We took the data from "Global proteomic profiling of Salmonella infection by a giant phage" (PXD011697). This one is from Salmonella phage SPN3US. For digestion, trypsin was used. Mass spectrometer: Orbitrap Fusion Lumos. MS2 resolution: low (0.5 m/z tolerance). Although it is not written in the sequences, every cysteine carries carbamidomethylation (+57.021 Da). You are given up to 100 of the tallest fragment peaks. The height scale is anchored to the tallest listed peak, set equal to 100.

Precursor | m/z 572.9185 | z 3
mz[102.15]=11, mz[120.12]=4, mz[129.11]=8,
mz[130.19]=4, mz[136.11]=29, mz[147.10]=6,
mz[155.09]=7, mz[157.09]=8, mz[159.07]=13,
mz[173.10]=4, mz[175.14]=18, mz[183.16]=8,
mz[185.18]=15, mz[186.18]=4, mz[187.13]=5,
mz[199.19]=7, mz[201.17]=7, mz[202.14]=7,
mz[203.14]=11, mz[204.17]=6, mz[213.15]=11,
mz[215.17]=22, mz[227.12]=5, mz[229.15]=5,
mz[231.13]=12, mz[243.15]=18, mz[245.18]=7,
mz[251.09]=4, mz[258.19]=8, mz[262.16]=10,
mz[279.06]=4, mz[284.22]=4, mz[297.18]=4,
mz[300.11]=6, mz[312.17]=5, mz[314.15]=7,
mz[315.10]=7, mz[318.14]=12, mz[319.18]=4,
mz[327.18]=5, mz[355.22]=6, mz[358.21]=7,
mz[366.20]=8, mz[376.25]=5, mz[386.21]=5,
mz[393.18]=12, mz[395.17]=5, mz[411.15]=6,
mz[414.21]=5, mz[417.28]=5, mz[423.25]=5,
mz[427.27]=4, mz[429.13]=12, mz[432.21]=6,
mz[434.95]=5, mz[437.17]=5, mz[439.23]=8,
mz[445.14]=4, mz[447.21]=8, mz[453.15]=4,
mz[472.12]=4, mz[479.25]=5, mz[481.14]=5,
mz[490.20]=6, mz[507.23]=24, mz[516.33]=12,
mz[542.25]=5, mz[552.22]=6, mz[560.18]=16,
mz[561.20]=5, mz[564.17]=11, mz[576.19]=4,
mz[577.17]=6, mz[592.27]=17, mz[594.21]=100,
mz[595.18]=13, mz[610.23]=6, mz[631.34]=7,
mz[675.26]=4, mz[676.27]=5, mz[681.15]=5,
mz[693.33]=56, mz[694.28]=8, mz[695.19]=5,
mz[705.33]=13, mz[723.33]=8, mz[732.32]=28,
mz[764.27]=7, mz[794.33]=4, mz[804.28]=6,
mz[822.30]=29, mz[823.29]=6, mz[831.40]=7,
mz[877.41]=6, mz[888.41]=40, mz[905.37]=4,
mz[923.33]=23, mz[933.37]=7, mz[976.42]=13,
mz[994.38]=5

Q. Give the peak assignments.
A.
136.11: Imm-Y
157.09: y1-H2O
175.14: y1
215.17: a2
243.15: b2
262.16: y2
358.21: b3
393.18: y3
445.14: b4
490.20: y4-NH3
507.23: y4
542.25: b5-H2O
560.18: b5
561.20: b5 13C
594.21: y5
595.18: y5 13C
676.27: y6-NH3
693.33: y6
694.28: y6 13C
705.33: b6-H2O
723.33: b6
794.33: b7
822.30: y7
823.29: y7 13C
923.33: y8
976.42: y9-H2O
994.38: y9

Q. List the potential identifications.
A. {"IEDSDYATEVSNMSR": 0.99}

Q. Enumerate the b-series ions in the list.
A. b2, b3, b4, b5, b6 and b7.